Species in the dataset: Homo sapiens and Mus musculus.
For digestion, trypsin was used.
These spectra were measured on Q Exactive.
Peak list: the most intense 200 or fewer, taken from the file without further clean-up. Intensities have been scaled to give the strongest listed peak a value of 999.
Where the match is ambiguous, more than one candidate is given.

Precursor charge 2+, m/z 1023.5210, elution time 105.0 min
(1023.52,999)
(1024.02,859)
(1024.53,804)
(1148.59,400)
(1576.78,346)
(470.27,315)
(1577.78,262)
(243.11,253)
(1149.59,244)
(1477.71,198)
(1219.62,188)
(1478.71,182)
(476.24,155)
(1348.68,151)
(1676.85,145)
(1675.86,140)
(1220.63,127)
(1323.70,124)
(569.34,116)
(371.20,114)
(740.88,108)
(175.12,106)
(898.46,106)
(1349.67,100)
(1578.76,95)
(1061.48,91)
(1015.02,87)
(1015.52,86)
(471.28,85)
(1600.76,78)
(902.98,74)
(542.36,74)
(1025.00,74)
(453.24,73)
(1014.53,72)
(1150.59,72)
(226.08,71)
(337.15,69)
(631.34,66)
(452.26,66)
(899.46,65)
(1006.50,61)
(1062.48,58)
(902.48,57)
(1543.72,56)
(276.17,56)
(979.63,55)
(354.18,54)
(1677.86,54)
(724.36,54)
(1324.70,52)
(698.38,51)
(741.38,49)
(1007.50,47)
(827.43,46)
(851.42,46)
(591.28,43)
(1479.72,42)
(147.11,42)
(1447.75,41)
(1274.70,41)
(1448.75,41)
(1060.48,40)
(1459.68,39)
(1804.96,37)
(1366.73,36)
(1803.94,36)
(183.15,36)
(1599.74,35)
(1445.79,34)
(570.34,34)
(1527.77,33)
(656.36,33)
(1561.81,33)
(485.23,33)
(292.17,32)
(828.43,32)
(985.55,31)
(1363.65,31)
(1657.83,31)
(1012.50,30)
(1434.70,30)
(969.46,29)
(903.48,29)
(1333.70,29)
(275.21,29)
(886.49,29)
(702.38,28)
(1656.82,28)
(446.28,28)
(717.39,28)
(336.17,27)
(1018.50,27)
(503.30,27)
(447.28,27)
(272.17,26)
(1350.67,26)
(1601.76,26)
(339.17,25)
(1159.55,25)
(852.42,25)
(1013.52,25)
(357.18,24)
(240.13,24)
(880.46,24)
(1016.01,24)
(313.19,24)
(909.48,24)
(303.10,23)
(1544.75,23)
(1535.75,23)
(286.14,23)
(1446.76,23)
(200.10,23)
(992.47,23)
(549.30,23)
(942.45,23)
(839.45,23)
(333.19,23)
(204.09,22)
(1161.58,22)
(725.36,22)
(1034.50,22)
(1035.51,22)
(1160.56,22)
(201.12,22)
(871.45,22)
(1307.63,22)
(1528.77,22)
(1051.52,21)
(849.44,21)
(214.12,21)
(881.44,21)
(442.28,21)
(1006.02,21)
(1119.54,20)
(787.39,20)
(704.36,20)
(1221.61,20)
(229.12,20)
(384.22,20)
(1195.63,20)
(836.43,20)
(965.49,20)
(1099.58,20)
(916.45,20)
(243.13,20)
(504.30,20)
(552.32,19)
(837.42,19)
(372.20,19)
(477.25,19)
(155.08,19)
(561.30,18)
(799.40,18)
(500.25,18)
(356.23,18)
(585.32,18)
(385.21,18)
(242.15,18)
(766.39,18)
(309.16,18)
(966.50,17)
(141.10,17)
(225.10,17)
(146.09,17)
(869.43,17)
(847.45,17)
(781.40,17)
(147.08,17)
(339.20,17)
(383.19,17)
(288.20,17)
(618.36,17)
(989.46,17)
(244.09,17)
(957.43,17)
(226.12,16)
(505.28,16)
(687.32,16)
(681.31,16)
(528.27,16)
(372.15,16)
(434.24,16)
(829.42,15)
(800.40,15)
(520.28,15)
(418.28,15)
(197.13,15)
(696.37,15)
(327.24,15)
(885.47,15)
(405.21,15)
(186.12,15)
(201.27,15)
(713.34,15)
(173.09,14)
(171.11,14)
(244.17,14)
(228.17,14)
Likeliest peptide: NQKVVEEAPSIFLDAETR
ID confidence: very likely
Theoretical neutral mass: 2045.0429 Da; Precursor error: -7.6 ppm; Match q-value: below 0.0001; Taxon: Homo sapiens; Precursor neutral mass: 2045.027 Da; Order not fixed by the main ion series: P9-I11, L13-D14
Peak assignments:
1023.52,prec(2+)
1024.02,prec(2+) 13C
1024.53,prec(2+) 13C2
1148.59,y10
1576.78,y14
470.27,b4
1577.78,y14 13C
243.11,b2
1149.59,y10 13C
1477.71,y13
1219.62,y11
1478.71,y13 13C
476.24,y4
1348.68,y12
1676.85,y15 13C
1675.86,y15
1220.63,y11 13C
569.34,b5
371.20,b3
175.12,y1
898.46,b8
1349.67,y12 13C
1015.02,prec-17(2+)
1015.52,prec-17(2+) 13C
471.28,b4 13C
902.98,y16(2+) 13C
453.24,b4-17
1014.53,prec-18(2+)
1150.59,y10 13C2
226.08,b2-17
452.26,b4-18
902.48,y16(2+)
276.17,y2
354.18,b3-17
1677.86,y15 13C2
698.38,b6
827.43,b7
851.42,y7
1479.72,y13 13C2
1803.94,y16
828.43,b7 13C
903.48,y16(2+) 13C2
1350.67,y12 13C2
852.42,y7 13C
880.46,b8-18
201.12,internal SI
442.28,a4
704.36,y6
229.12,internal VE
1195.63,b11
552.32,b5-17
372.20,b3 13C
477.25,y4 13C
356.23,internal QKV
966.50,y17(2+)
225.10,b2-18
687.32,y6-17
829.42,b7 13C2
327.24,internal KVV
405.21,y3
228.17,internal KV